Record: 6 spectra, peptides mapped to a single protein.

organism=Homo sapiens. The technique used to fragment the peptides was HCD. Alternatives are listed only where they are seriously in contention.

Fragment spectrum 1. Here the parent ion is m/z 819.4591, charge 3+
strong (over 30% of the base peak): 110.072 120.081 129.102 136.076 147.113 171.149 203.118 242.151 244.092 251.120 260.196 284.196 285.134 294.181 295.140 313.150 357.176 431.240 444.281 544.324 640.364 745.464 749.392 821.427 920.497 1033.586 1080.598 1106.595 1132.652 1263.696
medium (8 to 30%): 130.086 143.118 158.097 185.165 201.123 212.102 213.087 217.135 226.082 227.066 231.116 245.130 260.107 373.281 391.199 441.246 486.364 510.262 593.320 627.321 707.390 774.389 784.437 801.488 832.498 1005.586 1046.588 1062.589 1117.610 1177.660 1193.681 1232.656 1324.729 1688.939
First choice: GLIQDLKPNTIMVLVNYIHFK
Confidence in the match: very strong
Could also be: none in contention
Fragment matches: {"147.11": "y1", "294.18": "y2", "431.24": "y3", "544.32": "y4", "707.39": "y5", "821.43": "y6", "920.50": "y7", "1033.59": "y8", "1132.65": "y9", "1263.70": "y10", "1688.94": "y14", "284.20": "b3", "640.36": "b6", "1080.60": "b10", "1193.68": "b11", "1324.73": "b12", "129.10": "y1-H2O", "130.09": "y1-NH3", "510.26": "b5-NH3", "1062.59": "b10-H2O", "143.12": "a2", "212.10": "internal PN", "217.14": "internal IM-CO", "231.12": "internal MV", "242.15": "internal IQ", "244.09": "internal QD", "245.13": "internal IM", "285.13": "internal HF", "295.14": "internal PNT-H2O", "313.15": "internal PNT", "357.18": "internal IQD", "391.20": "internal NYI", "441.25": "internal KPNT", "110.07": "immonium H", "120.08": "immonium F", "136.08": "immonium Y"}

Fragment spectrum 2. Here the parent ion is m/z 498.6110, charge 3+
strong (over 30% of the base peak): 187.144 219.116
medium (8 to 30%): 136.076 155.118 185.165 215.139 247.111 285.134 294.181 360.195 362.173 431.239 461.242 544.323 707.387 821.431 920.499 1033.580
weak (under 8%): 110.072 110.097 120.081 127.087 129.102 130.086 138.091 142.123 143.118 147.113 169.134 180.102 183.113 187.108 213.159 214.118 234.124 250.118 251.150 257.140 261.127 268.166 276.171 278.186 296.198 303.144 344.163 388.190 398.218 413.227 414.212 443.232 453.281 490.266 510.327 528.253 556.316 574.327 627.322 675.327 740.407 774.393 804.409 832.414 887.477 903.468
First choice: TIM(+15.99)VLVNYIHFK
Confidence in the match: very strong
Could also be: none in contention
Fragment matches: {"147.11": "y1", "294.18": "y2", "431.24": "y3", "544.32": "y4", "707.39": "y5", "821.43": "y6", "920.50": "y7", "1033.58": "y8", "215.14": "b2", "362.17": "b3", "461.24": "b4", "574.33": "b5", "129.10": "y1-H2O", "130.09": "y1-NH3", "276.17": "y2-H2O", "413.23": "y3-H2O", "414.21": "y3-NH3", "804.41": "y6-NH3", "903.47": "y7-NH3", "344.16": "b3-H2O", "443.23": "b4-H2O", "510.33": "b5-CH4SO", "556.32": "b5-H2O", "187.14": "a2", "185.17": "internal VL-CO", "213.16": "internal VL", "214.12": "internal VN", "219.12": "internal M(+15.99)V-CO", "247.11": "internal M(+15.99)V", "251.15": "internal IH", "257.14": "internal HF-CO", "261.13": "internal IM(+15.99)", "285.13": "internal HF", "360.20": "internal IM(+15.99)V", "398.22": "internal IHF", "490.27": "internal LVNY", "528.25": "internal NYIH", "110.07": "immonium H", "120.08": "immonium F", "136.08": "immonium Y"}

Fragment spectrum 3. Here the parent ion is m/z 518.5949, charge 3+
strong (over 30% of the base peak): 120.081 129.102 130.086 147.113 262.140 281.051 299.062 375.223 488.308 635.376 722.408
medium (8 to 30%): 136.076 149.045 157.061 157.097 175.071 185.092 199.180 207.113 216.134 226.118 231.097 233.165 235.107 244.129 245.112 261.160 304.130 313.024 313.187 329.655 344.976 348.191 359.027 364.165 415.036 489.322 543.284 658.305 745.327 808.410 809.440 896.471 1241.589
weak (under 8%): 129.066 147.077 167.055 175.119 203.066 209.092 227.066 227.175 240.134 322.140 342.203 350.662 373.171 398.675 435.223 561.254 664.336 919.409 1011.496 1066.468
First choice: PSKTEDSSSFLIDK
Confidence in the match: very strong
Could also be: none in contention
Fragment matches: {"147.11": "y1", "262.14": "y2", "375.22": "y3", "488.31": "y4", "635.38": "y5", "722.41": "y6", "809.44": "y7", "896.47": "y8", "1011.50": "y9", "1241.59": "y11", "185.09": "b2", "313.19": "b3", "157.10": "b3^2", "658.31": "b6", "329.66": "b6^2", "373.17": "b7^2", "919.41": "b9", "1066.47": "b10", "129.10": "y1-H2O", "130.09": "y1-NH3", "244.13": "y2-H2O", "245.11": "y2-NH3", "364.17": "b7-H2O^2", "147.08": "internal SS-CO", "157.06": "internal SS-H2O", "175.07": "internal SS", "199.18": "internal LI-CO", "203.07": "internal DS", "207.11": "internal SF-CO", "216.13": "internal SK", "227.18": "internal LI", "231.10": "internal TE", "233.17": "internal FL-CO", "235.11": "internal SF", "261.16": "internal FL", "304.13": "internal SSF-H2O", "322.14": "internal SSF", "342.20": "internal LID", "348.19": "internal SFL", "435.22": "internal SSFL", "120.08": "immonium F"}

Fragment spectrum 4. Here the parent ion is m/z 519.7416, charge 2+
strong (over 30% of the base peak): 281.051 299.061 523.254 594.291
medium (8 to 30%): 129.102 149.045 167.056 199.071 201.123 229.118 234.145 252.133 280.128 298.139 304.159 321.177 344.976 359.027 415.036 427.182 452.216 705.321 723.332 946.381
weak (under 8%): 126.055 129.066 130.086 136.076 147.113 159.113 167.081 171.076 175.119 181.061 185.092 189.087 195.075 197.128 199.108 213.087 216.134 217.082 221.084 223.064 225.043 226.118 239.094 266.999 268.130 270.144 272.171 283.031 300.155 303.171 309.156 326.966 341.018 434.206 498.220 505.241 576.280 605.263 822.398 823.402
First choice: ESVEAAMSSK
Confidence in the match: very strong
Could also be: none in contention
Fragment matches: {"147.11": "y1", "234.15": "y2", "321.18": "y3", "452.22": "y4", "523.25": "y5", "594.29": "y6", "723.33": "y7", "822.40": "y8", "217.08": "b2", "129.10": "y1-H2O", "130.09": "y1-NH3", "216.13": "y2-H2O", "434.21": "y4-H2O", "505.24": "y5-H2O", "576.28": "y6-H2O", "705.32": "y7-H2O", "199.07": "b2-H2O", "298.14": "b3-H2O", "427.18": "b4-H2O", "498.22": "b5-H2O", "189.09": "a2", "300.16": "internal VEA", "823.40": "y8 M+1"}

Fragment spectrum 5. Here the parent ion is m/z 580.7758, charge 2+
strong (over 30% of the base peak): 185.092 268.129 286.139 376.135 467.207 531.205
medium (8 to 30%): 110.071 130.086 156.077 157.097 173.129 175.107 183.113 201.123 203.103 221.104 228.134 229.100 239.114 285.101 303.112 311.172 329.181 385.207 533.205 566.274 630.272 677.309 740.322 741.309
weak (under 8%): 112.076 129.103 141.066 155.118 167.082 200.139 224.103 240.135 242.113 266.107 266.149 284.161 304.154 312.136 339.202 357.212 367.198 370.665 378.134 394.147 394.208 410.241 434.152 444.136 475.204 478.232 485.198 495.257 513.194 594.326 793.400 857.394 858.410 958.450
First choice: TTTVQVPMM(+15.99)H
Confidence in the match: very strong
Could also be: none in contention
Fragment matches: {"156.08": "y1", "303.11": "y2", "434.15": "y3", "531.21": "y4", "630.27": "y5", "857.39": "y7", "958.45": "y8", "203.10": "b2", "304.15": "b3", "239.11": "y2-CH4SO", "285.10": "y2-H2O", "467.21": "y4-CH4SO", "513.19": "y4-H2O", "566.27": "y5-CH4SO", "741.31": "y6-NH3", "793.40": "y7-CH4SO", "185.09": "b2-H2O", "286.14": "b3-H2O", "385.21": "b4-H2O", "175.11": "a2", "173.13": "internal TV-CO", "183.11": "internal TV-H2O", "200.14": "internal VQ-CO", "201.12": "internal TV", "228.13": "internal VQ", "229.10": "internal PM", "311.17": "internal TVQ-H2O", "329.18": "internal TVQ", "376.14": "internal PMM(+15.99)", "475.20": "internal VPMM(+15.99)", "110.07": "immonium H"}

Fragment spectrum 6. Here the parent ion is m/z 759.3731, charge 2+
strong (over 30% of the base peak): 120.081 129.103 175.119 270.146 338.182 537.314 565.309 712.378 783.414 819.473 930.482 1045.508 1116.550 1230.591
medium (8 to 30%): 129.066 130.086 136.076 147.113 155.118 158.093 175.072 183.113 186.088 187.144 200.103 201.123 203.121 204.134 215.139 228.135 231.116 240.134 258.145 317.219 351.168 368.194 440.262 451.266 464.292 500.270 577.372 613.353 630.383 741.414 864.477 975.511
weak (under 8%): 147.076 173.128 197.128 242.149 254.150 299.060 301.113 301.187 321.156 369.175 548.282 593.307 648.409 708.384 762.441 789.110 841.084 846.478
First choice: SSINADFAFNLYR
Confidence in the match: very strong
Could also be: none in contention
Fragment matches: {"175.12": "y1", "338.18": "y2", "451.27": "y3", "565.31": "y4", "712.38": "y5", "783.41": "y6", "930.48": "y7", "1045.51": "y8", "1116.55": "y9", "1230.59": "y10", "175.07": "b2", "158.09": "y1-NH3", "321.16": "y2-NH3", "548.28": "y4-NH3", "270.15": "b3-H2O", "147.08": "a2", "173.13": "internal SI-CO", "183.11": "internal SI-H2O", "186.09": "internal NA", "201.12": "internal SI", "228.14": "internal IN", "301.11": "internal NAD", "120.08": "immonium F", "136.08": "immonium Y"}

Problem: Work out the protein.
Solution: Thyroxine-binding globulin (SERPINA7, P05543).

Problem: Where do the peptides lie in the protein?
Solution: SSINADFAFNLYR (43-55), GLIQDLKPNTIMVLVNYIHFK (187-207), TIMVLVNYIHFK (196-207), PSKTEDSSSFLIDK (216-229), TTTVQVPMMH (230-239), ESVEAAMSSK (278-287).

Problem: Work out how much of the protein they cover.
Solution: Sequence coverage is 16% (68 of 415 residues).